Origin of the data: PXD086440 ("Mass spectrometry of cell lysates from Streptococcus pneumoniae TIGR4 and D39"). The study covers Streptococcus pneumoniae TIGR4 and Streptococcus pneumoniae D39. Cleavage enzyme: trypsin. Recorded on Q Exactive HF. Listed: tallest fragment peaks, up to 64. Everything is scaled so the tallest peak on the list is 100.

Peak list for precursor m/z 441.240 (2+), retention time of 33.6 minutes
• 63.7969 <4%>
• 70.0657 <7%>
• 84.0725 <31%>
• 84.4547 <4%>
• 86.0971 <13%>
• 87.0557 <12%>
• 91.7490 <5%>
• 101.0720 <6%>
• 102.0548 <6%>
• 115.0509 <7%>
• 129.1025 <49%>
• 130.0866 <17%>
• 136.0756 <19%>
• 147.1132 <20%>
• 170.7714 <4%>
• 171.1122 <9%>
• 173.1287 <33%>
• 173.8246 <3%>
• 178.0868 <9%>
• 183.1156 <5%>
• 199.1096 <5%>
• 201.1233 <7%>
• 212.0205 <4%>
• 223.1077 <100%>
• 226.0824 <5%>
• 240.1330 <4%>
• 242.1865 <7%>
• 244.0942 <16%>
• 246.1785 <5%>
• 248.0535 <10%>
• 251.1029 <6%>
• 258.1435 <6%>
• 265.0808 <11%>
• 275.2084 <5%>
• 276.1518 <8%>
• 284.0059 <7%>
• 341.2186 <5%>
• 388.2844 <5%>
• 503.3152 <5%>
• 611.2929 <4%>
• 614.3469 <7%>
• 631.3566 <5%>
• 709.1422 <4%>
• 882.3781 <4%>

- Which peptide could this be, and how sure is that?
    SYQDLKK (95%)

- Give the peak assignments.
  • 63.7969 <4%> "unassigned"
• 70.0657 <7%> "unassigned"
• 84.0725 <31%> "unassigned"
• 84.4547 <4%> "unassigned"
• 86.0971 <13%> "imm L/I"
• 87.0557 <12%> "unassigned"
• 91.7490 <5%> "unassigned"
• 101.0720 <6%> "imm Q"
• 102.0548 <6%> "unassigned"
• 115.0509 <7%> "unassigned"
• 129.1025 <49%> "y1-H2O+"
• 130.0866 <17%> "y1-NH3+"
• 136.0756 <19%> "imm Y"
• 147.1132 <20%> "y1+"
• 170.7714 <4%> "unassigned"
• 171.1122 <9%> "unassigned"
• 173.1287 <33%> "unassigned"
• 173.8246 <3%> "unassigned"
• 178.0868 <9%> "unassigned"
• 183.1156 <5%> "unassigned"
• 199.1096 <5%> "unassigned"
• 201.1233 <7%> "unassigned"
• 212.0205 <4%> "unassigned"
• 223.1077 <100%> "a2+"
• 226.0824 <5%> "unassigned"
• 240.1330 <4%> "unassigned"
• 242.1865 <7%> "unassigned"
• 244.0942 <16%> "unassigned"
• 246.1785 <5%> "unassigned"
• 248.0535 <10%> "unassigned"
• 251.1029 <6%> "b2+"
• 258.1435 <6%> "unassigned"
• 265.0808 <11%> "unassigned"
• 275.2084 <5%> "y2+"
• 276.1518 <8%> "unassigned"
• 284.0059 <7%> "unassigned"
• 341.2186 <5%> "unassigned"
• 388.2844 <5%> "unassigned"
• 503.3152 <5%> "y4+"
• 611.2929 <4%> "unassigned"
• 614.3469 <7%> "y5-NH3+"
• 631.3566 <5%> "unassigned"
• 709.1422 <4%> "unassigned"
• 882.3781 <4%> "unassigned"

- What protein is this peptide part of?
  4-hydroxy-tetrahydrodipicolinate synthase (dapA, Q97R25, Streptococcus pneumoniae), residues 2 to 8.

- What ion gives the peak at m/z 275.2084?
  Assignment for m/z 275.2084: y2+, i.e. the last 2 residues (KK), charge 1+.